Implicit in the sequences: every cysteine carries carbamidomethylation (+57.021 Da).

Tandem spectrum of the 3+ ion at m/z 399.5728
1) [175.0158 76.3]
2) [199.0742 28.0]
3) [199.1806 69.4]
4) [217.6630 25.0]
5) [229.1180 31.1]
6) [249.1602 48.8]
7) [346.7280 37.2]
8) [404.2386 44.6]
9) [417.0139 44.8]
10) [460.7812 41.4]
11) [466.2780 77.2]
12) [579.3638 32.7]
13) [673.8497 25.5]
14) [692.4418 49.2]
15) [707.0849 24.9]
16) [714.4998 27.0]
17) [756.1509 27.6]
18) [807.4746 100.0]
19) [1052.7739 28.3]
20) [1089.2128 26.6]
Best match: YLLDLIYKR (prob. 99%)
Modifications: none | Elemental formula: C58H93N13O14 | Intensity explained: 53% | Bond coverage: 5 of 8 | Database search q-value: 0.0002 | Protein match: Farnesyl diphosphate synthase (ispA, O66952) | Location: 252-260 | Organism: Aquifex aeolicus | Precursor neutral mass: 1195.697 Da
Peak annotations: 229.1180 int(LD) | 249.1602 a2 | 346.7280 y5^2 | 404.2386 y6^2 | 460.7812 y7^2 | 466.2780 y3 | 579.3638 y4 | 692.4418 y5 | 807.4746 y6

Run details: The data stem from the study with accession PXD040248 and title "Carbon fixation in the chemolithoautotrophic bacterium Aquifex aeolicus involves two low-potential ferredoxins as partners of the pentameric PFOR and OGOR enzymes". The sample was taken from Aquifex aeolicus. Sample details: strain: VF5; material: cells; medium: SME mineral medium with H2/CO2 and thiosulfate; time: late exponential phase; extract: soluble fraction. Digestion protease: trypsin. Spectra were acquired by HCD fragmentation; the instrument was Q Exactive.